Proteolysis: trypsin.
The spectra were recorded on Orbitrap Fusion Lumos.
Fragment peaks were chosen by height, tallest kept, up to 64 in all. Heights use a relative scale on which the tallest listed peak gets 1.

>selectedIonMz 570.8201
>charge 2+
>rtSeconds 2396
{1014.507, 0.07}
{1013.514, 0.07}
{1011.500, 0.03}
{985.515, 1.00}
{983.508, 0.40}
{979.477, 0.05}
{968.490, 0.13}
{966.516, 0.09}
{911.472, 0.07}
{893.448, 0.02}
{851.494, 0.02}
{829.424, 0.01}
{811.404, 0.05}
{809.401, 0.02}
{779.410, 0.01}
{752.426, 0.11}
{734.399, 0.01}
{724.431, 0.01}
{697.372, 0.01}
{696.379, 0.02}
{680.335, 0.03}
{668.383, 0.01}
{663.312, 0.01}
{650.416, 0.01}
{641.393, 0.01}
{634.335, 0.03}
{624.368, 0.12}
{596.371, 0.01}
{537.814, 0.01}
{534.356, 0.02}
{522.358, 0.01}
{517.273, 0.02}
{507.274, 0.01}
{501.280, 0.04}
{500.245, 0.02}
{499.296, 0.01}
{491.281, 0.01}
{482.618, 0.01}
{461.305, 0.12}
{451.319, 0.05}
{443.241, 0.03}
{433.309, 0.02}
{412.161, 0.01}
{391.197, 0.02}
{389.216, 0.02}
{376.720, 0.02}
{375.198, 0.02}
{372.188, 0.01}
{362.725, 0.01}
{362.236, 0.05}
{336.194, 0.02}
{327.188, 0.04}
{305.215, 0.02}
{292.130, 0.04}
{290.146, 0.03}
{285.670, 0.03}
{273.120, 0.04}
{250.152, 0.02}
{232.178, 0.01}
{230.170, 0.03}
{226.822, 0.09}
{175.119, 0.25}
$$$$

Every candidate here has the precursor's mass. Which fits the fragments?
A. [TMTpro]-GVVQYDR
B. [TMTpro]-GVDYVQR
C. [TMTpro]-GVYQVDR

C

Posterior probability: 99%
Ions assigned: 175.12 (y1), 273.12 (y2-17), 290.15 (y2), 305.22 (whole tag), 362.24 (b1), 372.19 (y3-17), 389.22 (y3), 391.20 (int. VYQ), 433.31 (a2), 461.31 (b2), 500.25 (y4-17), 517.27 (y4), 596.37 (a3), 624.37 (b3), 663.31 (y5-17), 680.34 (y5), 724.43 (a4), 752.43 (b4), 779.41 (y6), 851.49 (b5), 966.52 (b6)